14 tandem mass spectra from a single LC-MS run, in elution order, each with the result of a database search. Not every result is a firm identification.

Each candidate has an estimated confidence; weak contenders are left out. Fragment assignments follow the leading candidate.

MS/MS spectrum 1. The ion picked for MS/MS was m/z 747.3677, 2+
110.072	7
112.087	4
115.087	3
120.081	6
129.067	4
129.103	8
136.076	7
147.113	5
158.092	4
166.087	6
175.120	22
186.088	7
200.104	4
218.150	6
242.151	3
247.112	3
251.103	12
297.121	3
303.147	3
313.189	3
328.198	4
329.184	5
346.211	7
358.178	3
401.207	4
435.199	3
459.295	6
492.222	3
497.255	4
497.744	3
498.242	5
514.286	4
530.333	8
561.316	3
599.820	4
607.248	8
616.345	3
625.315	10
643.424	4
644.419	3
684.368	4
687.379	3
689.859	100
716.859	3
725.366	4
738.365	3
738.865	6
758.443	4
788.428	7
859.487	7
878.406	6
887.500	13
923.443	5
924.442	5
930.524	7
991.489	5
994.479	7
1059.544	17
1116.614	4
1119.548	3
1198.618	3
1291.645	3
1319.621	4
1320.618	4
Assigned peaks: y12^2 = 689.859, y1 = 175.120, y10 = 1059.544, y8 = 887.500, a2 = 251.103, b5 = 607.248, y7 = 788.428, immonium Y = 136.076, prec-17^2 = 738.865, b8 = 878.406, b9 = 991.489, internal-QA = 200.104, b12+i = 1320.618, b12 = 1319.621, y1-17 = 158.092, y11-17^2 = 599.820, immonium R-17 = 112.087, y6 = 687.379, b4 = 492.222, prec-18^2 = 738.365, y3-17 = 358.178, y11-17 = 1198.618, b3 = 435.199, y5 = 616.345, internal-LQ = 242.151, internal-ALQ = 313.189, b10 = 1119.548
Top candidate: DYRGDVTALQAER
Probability correct: 0.99
Calculated mass: 1492.7270 Da

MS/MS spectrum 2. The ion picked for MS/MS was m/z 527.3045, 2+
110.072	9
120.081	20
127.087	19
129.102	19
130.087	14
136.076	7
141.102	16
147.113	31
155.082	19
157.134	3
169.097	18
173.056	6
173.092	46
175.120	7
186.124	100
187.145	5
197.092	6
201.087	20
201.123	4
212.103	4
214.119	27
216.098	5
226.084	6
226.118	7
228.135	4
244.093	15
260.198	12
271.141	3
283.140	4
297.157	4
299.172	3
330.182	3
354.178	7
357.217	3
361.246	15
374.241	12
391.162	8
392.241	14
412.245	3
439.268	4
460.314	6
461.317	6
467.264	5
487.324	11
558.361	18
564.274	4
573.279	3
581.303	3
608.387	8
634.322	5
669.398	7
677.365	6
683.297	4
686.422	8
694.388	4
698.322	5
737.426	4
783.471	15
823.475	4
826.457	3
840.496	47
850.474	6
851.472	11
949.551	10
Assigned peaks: a2 = 186.124, y8 = 840.496, y1 = 147.113, b2 = 214.119, y1-18 = 129.102, internal-GP = 155.082, internal-GP-28 = 127.087, y5 = 558.361, y7 = 783.471, y7^2 = 392.241, y1-17 = 130.087, y3 = 374.241, y2 = 260.198, y4 = 487.324, y6 = 686.422, internal-GPQA = 354.178, y6-17 = 669.398, internal-PQ = 226.118, b2-17 = 197.092, y8-17 = 823.475, internal-PQA = 297.157, internal-GPQ = 283.140, internal-LN = 228.135, y3-17 = 357.217, b3 = 271.141, internal-ALN = 299.172
Top candidate: NVGPQALNLK
Probability correct: 0.99
Calculated mass: 1052.5978 Da

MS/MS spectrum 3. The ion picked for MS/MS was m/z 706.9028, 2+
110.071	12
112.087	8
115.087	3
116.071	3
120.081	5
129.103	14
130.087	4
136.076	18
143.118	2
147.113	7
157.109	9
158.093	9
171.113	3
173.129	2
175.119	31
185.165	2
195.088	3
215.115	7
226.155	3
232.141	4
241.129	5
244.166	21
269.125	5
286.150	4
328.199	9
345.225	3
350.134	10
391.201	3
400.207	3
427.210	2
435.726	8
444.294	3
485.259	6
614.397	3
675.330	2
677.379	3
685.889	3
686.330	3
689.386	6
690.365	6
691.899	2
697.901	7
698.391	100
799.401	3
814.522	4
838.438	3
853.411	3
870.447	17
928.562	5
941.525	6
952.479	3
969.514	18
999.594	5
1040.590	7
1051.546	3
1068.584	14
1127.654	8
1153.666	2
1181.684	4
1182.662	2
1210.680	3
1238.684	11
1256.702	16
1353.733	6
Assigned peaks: prec-17^2 = 698.391, y1 = 175.119, b9 = 969.514, b8 = 870.447, y12 = 1256.702, b10 = 1068.584, b12 = 1238.684, y3-17 = 328.199, y1-18 = 157.109, y1-17 = 158.093, y11 = 1127.654, b8^2 = 435.726, immonium R-17 = 112.087, y2-17 = 215.115, a10 = 1040.590, prec-18^2 = 697.901, b9^2 = 485.259, b2-17 = 269.125, y10 = 999.594, y9 = 928.562, y2 = 232.141, y8 = 814.522, b11 = 1181.684, b2 = 286.150, b9-17 = 952.479, b8-17 = 853.411, y6 = 614.397, b7 = 799.401, y3 = 345.225, y4 = 444.294, b10-17 = 1051.546, b6 = 686.330, b7-18^2 = 391.201, internal-AV = 171.113, b7^2 = 400.207, a11 = 1153.666, internal-AV-28 = 143.118, b8-17^2 = 427.210
Top candidate: REQANSLAVVLGR
Probability correct: 0.99
Calculated mass: 1411.7896 Da

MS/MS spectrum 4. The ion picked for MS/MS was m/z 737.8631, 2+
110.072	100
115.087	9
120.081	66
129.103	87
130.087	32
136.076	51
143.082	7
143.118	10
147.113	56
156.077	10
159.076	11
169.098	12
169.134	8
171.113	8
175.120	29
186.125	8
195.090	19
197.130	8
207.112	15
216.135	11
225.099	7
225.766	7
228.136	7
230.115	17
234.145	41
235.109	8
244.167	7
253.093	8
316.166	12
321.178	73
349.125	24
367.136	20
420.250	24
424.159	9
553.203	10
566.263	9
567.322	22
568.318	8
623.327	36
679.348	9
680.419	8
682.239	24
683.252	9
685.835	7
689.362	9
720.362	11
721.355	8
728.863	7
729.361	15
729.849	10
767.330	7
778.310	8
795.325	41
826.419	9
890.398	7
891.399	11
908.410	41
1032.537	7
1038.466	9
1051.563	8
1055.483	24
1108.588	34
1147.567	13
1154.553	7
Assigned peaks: immonium H = 110.072, y1-18 = 129.103, y3 = 321.178, immonium F = 120.081, y1 = 147.113, b8 = 908.410, b7 = 795.325, y2 = 234.145, y11^2 = 623.327, y10 = 1108.588, y1-17 = 130.087, b3-18 = 349.125, y4 = 420.250, b9 = 1055.483, b6 = 682.239, y5 = 567.322, b3 = 367.136, internal-HG = 195.090, prec-17^2 = 729.361, y2-18 = 216.135, b8-17 = 891.399, b5 = 553.203, b9-17 = 1038.466, b4 = 424.159, internal-DH = 253.093, y9 = 1051.563, b7-17 = 778.310, b8-18 = 890.398, a7 = 767.330, b10 = 1154.553, prec-18^2 = 728.863, internal-DH-28 = 225.099
Top candidate: NDHGEELLFVSSK
Probability correct: 0.99
Calculated mass: 1473.7100 Da

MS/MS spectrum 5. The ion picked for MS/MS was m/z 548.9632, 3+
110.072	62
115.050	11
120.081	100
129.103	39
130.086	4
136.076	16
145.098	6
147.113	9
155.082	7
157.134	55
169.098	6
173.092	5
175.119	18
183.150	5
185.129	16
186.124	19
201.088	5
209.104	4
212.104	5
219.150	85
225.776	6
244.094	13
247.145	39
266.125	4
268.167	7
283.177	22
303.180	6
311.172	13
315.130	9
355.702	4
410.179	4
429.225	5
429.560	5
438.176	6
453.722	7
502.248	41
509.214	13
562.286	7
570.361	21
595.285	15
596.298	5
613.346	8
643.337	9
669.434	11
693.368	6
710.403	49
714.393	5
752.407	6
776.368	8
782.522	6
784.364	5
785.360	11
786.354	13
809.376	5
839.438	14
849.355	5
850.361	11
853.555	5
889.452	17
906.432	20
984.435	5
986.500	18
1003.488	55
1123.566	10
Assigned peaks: immonium F = 120.081, a2 = 219.150, y9 = 1003.488, y9^2 = 502.248, b2 = 247.145, internal-PGK = 283.177, y8 = 906.432, internal-GK = 186.124, y1 = 175.119, immonium Y = 136.076, y5 = 595.285, y12^2 = 643.337, internal-LPG = 268.167, internal-PG = 155.082, y8^2 = 453.722, y3 = 303.180, y7 = 809.376, y12^3+i = 429.560, y12^3 = 429.225
Top candidate: VFLPGKPPVDYEGAR
Probability correct: 0.99
Calculated mass: 1643.8671 Da

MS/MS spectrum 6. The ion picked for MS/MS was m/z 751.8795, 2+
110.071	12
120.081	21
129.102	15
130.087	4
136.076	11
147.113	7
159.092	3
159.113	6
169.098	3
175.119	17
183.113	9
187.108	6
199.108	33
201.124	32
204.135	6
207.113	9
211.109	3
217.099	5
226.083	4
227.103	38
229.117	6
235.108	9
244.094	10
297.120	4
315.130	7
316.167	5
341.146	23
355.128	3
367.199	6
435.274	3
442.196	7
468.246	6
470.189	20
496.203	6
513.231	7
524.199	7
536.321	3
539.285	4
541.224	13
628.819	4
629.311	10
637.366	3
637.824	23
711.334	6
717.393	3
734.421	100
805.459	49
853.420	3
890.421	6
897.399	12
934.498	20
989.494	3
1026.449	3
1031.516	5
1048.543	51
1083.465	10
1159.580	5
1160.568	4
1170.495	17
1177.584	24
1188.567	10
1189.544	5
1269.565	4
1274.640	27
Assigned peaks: y6 = 734.421, y9 = 1048.543, y7 = 805.459, internal-PE = 227.103, internal-PT = 199.108, a2 = 201.124, y11 = 1274.640, y10 = 1177.584, y11^2 = 637.824, internal-PEN = 341.146, immonium F = 120.081, y8 = 934.498, internal-PENE = 470.189, y1 = 175.119, internal-PENEA = 541.224, y11-17^2 = 629.311, internal-EN = 244.094, internal-NEA = 315.130, b2 = 229.117, y9-17 = 1031.516, y10-18 = 1159.580, y10-17 = 1160.568, y11-18^2 = 628.819, internal-EN-18 = 226.083, internal-NEA-18 = 297.120, y5 = 637.366, y6-17 = 717.393, y3 = 435.274, b2-18 = 211.109, y4 = 536.321, internal-AP = 169.098
Top candidate: EVPENEAPTTFLR
Probability correct: 0.99
Calculated mass: 1501.7413 Da
Probable second peptide in the scan: FSVSGEGEGDATYGK/2 at m/z 752.33, with y1 = 147.113, y2 = 204.135, b2 = 235.108, y3 = 367.199, y4 = 468.246, y5 = 539.285, y7 = 711.334, y9 = 897.399, y11 = 1083.465, y12 = 1170.495, y13 = 1269.565

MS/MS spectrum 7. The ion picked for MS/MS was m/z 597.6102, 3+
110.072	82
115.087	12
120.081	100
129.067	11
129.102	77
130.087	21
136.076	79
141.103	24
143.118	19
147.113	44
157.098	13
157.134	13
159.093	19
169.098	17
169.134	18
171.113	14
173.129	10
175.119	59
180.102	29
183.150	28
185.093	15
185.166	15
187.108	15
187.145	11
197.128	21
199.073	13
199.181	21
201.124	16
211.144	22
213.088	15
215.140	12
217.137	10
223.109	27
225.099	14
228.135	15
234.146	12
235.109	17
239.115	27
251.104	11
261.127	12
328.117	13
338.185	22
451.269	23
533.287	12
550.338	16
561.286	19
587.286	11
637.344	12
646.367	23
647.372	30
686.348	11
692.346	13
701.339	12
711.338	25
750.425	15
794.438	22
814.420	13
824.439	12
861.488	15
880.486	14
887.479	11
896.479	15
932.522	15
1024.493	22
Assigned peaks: immonium F = 120.081, immonium H = 110.072, y1 = 175.119, y6-64 = 750.425, y6 = 814.420, y5 = 701.339, y5-64 = 637.344, y7-64 = 887.479
Top candidate: EDVDFFSHLEM(+15.99)HLR
Probability correct: 0.60

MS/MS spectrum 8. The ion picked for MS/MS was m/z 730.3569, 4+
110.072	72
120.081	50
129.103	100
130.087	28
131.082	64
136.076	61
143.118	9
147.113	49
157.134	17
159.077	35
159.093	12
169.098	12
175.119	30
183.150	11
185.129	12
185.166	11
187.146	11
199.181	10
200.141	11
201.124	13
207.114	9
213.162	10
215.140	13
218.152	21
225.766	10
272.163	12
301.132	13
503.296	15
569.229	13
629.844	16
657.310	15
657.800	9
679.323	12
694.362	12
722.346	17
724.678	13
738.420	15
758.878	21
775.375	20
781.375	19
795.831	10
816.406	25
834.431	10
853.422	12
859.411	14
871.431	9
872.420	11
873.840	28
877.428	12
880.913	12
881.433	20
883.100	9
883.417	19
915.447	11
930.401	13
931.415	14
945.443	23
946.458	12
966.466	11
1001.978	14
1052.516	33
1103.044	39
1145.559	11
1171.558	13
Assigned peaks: immonium H = 110.072, a2 = 131.082, immonium Y = 136.076, y18^2 = 1103.044, b2 = 159.077, y17^2 = 1052.516, y1 = 175.119, y13^2 = 816.406, y15^2 = 945.443, y12^2 = 758.878, y19^3 = 781.375, internal-AL-28 = 157.134, y10^2 = 629.844, y4 = 503.296, y16^2 = 1001.978, y21^3 = 859.411, internal-YH = 301.132, y19^2 = 1171.558, b19^3 = 724.678, internal-TI = 215.140, y14^2 = 880.913, internal-AL = 185.129, y11^2 = 694.362, b3 = 272.163, internal-TI-28 = 187.146, y14-17^2 = 872.420, b24^3 = 915.447, y22^3 = 883.100
Top candidate: SALAAYHTTIEEDEELLEREDLQSR
Probability correct: 0.99
Calculated mass: 2917.3941 Da

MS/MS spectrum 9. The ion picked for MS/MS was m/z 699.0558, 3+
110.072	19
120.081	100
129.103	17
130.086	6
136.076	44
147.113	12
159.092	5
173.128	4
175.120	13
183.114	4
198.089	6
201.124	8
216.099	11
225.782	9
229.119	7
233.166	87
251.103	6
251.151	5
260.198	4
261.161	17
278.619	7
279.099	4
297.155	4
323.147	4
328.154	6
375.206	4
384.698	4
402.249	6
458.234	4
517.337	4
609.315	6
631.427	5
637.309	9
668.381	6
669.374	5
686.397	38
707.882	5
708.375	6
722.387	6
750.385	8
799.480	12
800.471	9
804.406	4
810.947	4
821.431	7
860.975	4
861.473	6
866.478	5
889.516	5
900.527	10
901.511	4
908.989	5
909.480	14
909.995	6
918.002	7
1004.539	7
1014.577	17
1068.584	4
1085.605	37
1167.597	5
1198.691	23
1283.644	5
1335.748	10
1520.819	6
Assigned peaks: immonium F = 120.081, a2 = 233.166, y6 = 686.397, y10 = 1085.605, y11 = 1198.691, immonium H = 110.072, b2 = 261.161, y9 = 1014.577, y17-17^2 = 909.480, y1 = 175.120, y7 = 799.480, internal-NT = 216.099, y12 = 1335.748, y8 = 900.527, internal-TV = 201.124, y17^2 = 918.002, y3 = 402.249, y14 = 1520.819, y12^2 = 668.381, y16^2+i = 861.473, internal-NT-18 = 198.089, internal-HL = 251.151, y17-18^2 = 908.989, y6-17 = 669.374, internal-NAH = 323.147, b3 = 375.206, internal-TV-18 = 183.114, y16^2 = 860.975, y10-17 = 1068.584, b4-18 = 458.234, internal-TV-28 = 173.128
Top candidate: FINTVNAHLANTIGNLLNR
Probability correct: 0.90
Calculated mass: 2094.1334 Da

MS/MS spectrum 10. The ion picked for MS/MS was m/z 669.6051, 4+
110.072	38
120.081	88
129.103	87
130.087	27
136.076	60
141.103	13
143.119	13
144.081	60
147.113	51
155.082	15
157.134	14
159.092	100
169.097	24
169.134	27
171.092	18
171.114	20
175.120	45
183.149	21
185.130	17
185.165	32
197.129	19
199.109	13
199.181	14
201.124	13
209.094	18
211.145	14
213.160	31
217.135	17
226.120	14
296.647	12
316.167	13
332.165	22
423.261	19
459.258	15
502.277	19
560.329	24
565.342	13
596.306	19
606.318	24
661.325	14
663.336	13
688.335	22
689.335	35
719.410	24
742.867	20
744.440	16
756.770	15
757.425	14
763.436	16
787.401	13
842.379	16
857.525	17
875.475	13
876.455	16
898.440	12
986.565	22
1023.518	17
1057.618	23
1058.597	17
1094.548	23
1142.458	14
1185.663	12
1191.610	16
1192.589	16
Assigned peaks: y1-18 = 129.103, immonium Y = 136.076, y1 = 147.113, immonium H = 110.072, b13^2 = 689.335, y1-17 = 130.087, y9 = 1057.618, b6^2 = 332.165, y8 = 986.565, y3 = 423.261, b9^2 = 502.277, y7 = 857.525, y6 = 744.440, b2-17 = 226.120, b8 = 875.475, b5^2 = 296.647, y10 = 1185.663
Top candidate: NKPDHALVQMADGLQAELAIHYLK
Probability correct: 0.99
Calculated mass: 2674.3901 Da

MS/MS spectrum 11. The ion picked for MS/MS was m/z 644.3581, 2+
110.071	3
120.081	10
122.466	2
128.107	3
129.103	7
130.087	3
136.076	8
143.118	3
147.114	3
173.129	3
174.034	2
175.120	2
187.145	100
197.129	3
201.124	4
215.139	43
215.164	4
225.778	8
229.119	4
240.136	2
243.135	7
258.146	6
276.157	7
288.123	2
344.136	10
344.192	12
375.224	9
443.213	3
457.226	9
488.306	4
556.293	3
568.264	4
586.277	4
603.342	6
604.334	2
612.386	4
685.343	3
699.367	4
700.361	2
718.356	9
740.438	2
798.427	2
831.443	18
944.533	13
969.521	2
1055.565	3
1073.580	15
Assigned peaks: a2 = 187.145, b2 = 215.139, y7 = 831.443, y9 = 1073.580, y8 = 944.533, y6 = 718.356, y3 = 375.224, y2 = 276.157, internal-LE = 243.135, y1-18 = 129.103, y5 = 603.342, y2-18 = 258.146, internal-LD-28 = 201.124, internal-LD = 229.119, y4 = 488.306, y1 = 147.114, internal-DDLV = 443.213, y1-17 = 130.087, y9-18 = 1055.565, b2-18 = 197.129, y6-18 = 700.361
Top candidate: TLEILDDLVEK
Probability correct: 0.99
Calculated mass: 1286.6969 Da

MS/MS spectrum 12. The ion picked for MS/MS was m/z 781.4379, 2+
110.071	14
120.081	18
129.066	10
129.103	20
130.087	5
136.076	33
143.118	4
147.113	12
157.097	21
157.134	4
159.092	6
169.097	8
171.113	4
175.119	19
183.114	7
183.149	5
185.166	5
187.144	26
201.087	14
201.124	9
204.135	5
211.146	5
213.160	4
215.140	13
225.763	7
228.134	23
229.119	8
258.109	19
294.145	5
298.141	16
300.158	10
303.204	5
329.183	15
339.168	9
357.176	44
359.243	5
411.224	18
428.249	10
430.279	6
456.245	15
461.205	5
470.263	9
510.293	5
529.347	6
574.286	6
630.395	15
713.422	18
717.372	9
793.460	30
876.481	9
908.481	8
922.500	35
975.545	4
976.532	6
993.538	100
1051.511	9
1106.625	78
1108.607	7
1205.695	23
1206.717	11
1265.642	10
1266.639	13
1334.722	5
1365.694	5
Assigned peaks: y9 = 993.538, y10 = 1106.625, b4 = 357.176, y8 = 922.500, immonium Y = 136.076, y7 = 793.460, y11 = 1205.695, b3 = 228.134, b2 = 157.097, a2 = 129.103, y1 = 175.119, internal-GAE = 258.109, y6 = 630.395, b5 = 456.245, a4 = 329.183, internal-AE = 201.087, internal-AEV = 300.158, internal-GA = 129.066, a5 = 428.249, b4-18 = 339.168, internal-TV = 201.124, internal-EV = 229.119, internal-TV-18 = 183.114, y5 = 529.347, y4 = 430.279, y12 = 1334.722, y3 = 359.243, internal-VI-28 = 185.166, internal-VA = 171.113, internal-VI = 213.160, internal-VA-28 = 143.118
Top candidate: VGAEVIAEYTVAALR
Probability correct: 0.90
Calculated mass: 1560.8512 Da
Probable second peptide in the scan: TLTAVHDGILEDVVYPAEIVGK/3 at m/z 780.42, with y1 = 147.113, y2 = 204.135, b2 = 215.140, y3 = 303.204, y7 = 713.422, y8 = 876.481, b9 = 908.481, b12 = 1265.642

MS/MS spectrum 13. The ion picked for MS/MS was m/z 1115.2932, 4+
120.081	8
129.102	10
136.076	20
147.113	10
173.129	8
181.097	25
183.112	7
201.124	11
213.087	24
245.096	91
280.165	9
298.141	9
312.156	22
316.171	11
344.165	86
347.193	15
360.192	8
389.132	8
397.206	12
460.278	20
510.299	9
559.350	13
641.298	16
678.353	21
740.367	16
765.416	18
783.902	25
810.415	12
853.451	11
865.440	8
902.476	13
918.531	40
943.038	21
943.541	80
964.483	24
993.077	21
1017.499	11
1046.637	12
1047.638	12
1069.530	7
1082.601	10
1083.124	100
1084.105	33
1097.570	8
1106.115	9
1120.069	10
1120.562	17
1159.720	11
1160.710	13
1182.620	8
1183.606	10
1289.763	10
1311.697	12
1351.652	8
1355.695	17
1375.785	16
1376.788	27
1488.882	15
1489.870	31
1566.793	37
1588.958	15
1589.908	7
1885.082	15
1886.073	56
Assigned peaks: y14 = 1566.793, y14^2 = 783.902, y17^2 = 964.483, b3-18 = 312.156, y12^2 = 678.353, immonium Y = 136.076, y7 = 765.416, y12 = 1355.695, y8 = 902.476, y9 = 1017.499, b2 = 201.124, y1-18 = 129.102, y1 = 147.113, internal-SEGD = 389.132, y15^2 = 865.440, immonium F = 120.081, a2 = 173.129, b2-18 = 183.112
Top candidate: ISEGDFGYVLDDVPHLADYIPDVPTYPNPLQDHPAYSTVK
Probability correct: 0.60
Other possibilities: ISEGDFGYVLDDVPHLADYLPDVPTYPNPLQDHPAYSTVK, 0.25
I/L variants: identical fragment masses.

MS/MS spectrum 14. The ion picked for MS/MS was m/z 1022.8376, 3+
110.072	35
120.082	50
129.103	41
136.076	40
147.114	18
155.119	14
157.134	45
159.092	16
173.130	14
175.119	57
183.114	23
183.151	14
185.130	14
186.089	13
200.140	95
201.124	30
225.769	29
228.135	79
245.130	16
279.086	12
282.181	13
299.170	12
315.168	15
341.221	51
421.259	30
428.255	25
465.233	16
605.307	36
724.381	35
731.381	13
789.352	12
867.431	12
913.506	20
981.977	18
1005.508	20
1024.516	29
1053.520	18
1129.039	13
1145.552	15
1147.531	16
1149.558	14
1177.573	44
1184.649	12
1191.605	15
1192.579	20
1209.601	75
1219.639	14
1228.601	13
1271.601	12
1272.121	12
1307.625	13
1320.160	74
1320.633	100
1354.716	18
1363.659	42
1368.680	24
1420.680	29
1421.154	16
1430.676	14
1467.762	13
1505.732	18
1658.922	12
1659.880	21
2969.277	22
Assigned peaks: a2 = 200.140, b2 = 228.135, y10 = 1209.601, y22^2 = 1320.160, y1 = 175.119, b3 = 341.221, immonium F = 120.082, y19^2 = 1177.573, y23^2 = 1363.659, immonium Y = 136.076, y10^2 = 605.307, internal-LS = 201.124, y3 = 421.259, b4 = 428.255, internal-LS-18 = 183.114, y10-17 = 1192.579, y16^2 = 981.977, internal-PF = 245.130, y10-18 = 1191.605, internal-LS-28 = 173.130, y11-17 = 1307.625, y18^2 = 1129.039, y21^2 = 1271.601
Top candidate: NLLSPSTPFFFNTLYDPYREGADFVR
Probability correct: 0.90
Calculated mass: 3065.4923 Da

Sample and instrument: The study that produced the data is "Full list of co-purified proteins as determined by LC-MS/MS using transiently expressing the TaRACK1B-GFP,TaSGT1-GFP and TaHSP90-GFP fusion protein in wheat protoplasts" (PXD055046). In terms of species, the sample is from Triticum aestivum. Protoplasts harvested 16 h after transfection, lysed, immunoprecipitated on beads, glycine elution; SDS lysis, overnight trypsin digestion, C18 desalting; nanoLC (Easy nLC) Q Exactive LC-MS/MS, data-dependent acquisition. Sample details: material: protoplasts; genotype: transient expression of TaSGT1-GFP; treatment: bait TaSGT1-GFP; time: 16 h after transfection; extract: immunoprecipitation eluate. Proteins were proteolysed with trypsin. The method of fragmentation was HCD.